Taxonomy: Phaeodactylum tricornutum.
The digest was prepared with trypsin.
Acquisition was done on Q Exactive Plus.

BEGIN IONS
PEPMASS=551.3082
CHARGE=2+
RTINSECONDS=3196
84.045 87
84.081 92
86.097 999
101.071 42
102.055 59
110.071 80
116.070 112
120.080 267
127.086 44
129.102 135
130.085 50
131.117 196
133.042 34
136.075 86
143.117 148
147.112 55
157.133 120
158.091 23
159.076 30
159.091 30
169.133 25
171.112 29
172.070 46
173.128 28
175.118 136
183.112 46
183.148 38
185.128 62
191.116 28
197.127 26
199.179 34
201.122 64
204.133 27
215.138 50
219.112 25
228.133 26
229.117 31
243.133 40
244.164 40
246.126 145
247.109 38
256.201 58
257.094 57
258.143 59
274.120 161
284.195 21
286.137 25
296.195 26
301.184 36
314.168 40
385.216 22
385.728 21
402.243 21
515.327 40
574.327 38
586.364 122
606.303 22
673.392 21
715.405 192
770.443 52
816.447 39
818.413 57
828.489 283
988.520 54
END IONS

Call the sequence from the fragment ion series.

With a charge of 2+, the precursor at m/z 551.3082 amounts to 1100.602 Da as a neutral molecule.

y series (read from the C-terminus; start 19.018, water plus a proton):
y1 175.118: +156.100 = R
y3 402.243: +227.125 = a gap (could be A + R, or L/I + N, or Q + V, in either order)
y4 515.327: +113.084 = L/I
y5 586.364: +71.037 = A
y6 715.405: +129.041 = E
y7 828.489: +113.084 = L/I
y8 988.520: +160.031 = C(+57.02)
From the last y ion to the intact peptide (MH+): 113.09 = L/I

Together the steps give LC(+57.02)LEAL<227.125>R, with each open stretch written as its mass. L = Leu or Ile.

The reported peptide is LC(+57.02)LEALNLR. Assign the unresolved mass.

227.125 Da is NL, whose residues add up to 227.127.
Whole peptide: calculated 1100.601 Da, measured 1100.602.

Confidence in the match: 0.99
Fragment assignments:
- imm E-H2O, 84.045
- imm L/I, 86.097
- imm E, 102.055
- imm C(cam), 133.042
- int(AL-CO), 157.133
- y1-NH3, 158.091
- y1, 175.118
- int(AL), 185.128
- int(LE-CO), 215.138
- int(LN), 228.133
- int(LE), 243.133
- a2, 246.126
- b2, 274.120
- int(LEA), 314.168
- y3-NH3, 385.216
- y3, 402.243
- y4, 515.327
- y5, 586.364
- y6, 715.405
- y7, 828.489
- y8, 988.520